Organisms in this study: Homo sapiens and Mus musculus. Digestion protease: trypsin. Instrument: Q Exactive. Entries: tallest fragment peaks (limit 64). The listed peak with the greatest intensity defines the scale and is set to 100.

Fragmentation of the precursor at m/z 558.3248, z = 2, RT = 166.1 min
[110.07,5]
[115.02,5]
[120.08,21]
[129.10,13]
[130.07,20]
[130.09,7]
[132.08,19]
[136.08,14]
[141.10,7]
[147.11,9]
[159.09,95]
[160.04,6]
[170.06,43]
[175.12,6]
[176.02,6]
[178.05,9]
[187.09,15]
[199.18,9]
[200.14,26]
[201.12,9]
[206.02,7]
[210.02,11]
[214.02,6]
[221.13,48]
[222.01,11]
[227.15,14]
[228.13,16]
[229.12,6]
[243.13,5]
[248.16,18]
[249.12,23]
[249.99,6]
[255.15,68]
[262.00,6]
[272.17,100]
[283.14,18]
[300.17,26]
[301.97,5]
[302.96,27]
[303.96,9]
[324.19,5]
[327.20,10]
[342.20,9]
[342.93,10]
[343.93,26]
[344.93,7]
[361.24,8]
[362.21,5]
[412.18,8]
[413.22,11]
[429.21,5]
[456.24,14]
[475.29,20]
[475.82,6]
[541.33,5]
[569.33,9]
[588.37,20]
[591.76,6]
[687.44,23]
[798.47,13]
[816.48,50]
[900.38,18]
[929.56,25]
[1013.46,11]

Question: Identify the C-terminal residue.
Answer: K = lysine.

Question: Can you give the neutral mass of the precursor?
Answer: 1114.635 Da, which is the difference m/z − 1.00728 multiplied by 2.

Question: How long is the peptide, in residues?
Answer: It has 9 residues.

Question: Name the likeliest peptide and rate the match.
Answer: WLEVINITK - 0.99

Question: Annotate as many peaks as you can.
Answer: 129.10: y1-H2O+, 130.09: y1-NH3+, 147.11: y1+, 159.09: immonium W, 248.16: y2+, 272.17: a2+, 300.17: b2+, 324.19: int. LEV-H2O, 327.20: int. VIN, 342.20: int. LEV, 361.24: y3+, 429.21: b3+, 456.24: int. EVIN, 475.29: y4+, 588.37: y5+, 687.44: y6+, 798.47: y7-H2O+, 816.48: y7+, 929.56: y8+
Looks chimeric with: TFLIWINEEDHTR, 3+, precursor 558.61. Ions: 175.12: y1+, 249.12: b2+, 362.21: b3+, 413.22: y3+, 900.38: y7+, 1013.46: y8+